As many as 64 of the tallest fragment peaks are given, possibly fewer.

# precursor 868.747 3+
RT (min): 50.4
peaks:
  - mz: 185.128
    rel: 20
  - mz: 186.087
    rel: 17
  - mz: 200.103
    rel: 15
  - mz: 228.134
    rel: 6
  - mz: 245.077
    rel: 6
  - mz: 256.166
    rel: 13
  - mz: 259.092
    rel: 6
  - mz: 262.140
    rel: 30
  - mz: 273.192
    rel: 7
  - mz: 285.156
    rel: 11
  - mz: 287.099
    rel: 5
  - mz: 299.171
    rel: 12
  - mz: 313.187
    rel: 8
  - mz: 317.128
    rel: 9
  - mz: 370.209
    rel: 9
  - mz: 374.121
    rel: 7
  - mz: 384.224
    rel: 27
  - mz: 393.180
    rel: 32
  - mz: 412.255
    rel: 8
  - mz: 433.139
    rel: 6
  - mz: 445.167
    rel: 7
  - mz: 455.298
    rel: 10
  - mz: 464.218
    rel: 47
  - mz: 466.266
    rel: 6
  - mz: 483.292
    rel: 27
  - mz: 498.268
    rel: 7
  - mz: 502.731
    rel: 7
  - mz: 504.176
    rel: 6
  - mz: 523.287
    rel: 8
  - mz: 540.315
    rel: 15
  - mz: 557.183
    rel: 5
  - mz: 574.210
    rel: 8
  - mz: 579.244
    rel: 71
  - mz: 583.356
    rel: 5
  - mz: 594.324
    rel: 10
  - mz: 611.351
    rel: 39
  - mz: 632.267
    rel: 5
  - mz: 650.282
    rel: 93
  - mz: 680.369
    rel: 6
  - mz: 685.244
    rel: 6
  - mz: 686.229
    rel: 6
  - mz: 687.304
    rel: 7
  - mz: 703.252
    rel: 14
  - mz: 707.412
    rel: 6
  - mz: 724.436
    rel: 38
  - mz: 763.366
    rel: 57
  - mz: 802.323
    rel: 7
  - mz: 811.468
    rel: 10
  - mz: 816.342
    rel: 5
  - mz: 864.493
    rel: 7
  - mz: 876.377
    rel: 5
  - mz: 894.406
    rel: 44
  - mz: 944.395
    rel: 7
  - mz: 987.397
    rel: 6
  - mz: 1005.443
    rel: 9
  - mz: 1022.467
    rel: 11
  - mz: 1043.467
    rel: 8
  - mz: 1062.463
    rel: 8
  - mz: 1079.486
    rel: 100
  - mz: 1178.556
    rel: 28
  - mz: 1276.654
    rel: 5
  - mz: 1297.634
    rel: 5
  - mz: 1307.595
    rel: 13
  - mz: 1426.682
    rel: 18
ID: AIAQVGAISAGNDEEVGQMIAN[+0.9840]AMDK
Match confidence: confident
Elemental formula: C107H178N30O41S2; Monoisotopic mass: 2603.2207 Da; Intensity explained: 88%; Cleavages seen: 19 of 25; Organism: Synechocystis sp.; Neutral mass: 2603.219 Da
Fragment annotation:
b2 185.128
int. GQ 186.087
int. AQ 200.103
int. QV 228.134
int. DE 245.077
b3 256.166
int. EE 259.092
y2 262.140
int. QVG 285.156
int. GND 287.099
int. AQV 299.171
int. IAQ 313.187
y6-NH3(2+) 317.128
int. DEE 374.121
b4 384.224
y3 393.180
int. IAQV 412.255
int. N[+0.9840]AMD 433.139
a5 455.298
y4 464.218
b5-NH3 466.266
b5 483.292
y9-H2O(2+) 502.731
b6-NH3 523.287
b6 540.315
y5 579.244
a7 583.356
b7-NH3 594.324
b7 611.351
y6-H2O 632.267
y6 650.282
b8-NH3 707.412
b8 724.436
y7 763.366
b9 811.468
b10-H2O 864.493
y8 894.406
y9-NH3 1005.443
y9 1022.467
y10-NH3 1062.463
y10 1079.486
y11 1178.556
b14 1297.634
y12 1307.595
b15 1426.682

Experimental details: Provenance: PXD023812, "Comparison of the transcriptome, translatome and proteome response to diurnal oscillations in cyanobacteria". In terms of species, the sample is from Synechocystis sp. PCC 6803 substr. GT-I. Sample conditions: strain: PCC 6803 substrain GT-I; material: cells; medium: BG-11; setting: turbidostat photobioreactor, artificial day-night light regime, 7% CO2. Protease: trypsin. Spectra from Q Exactive HF, fragmentation method HCD.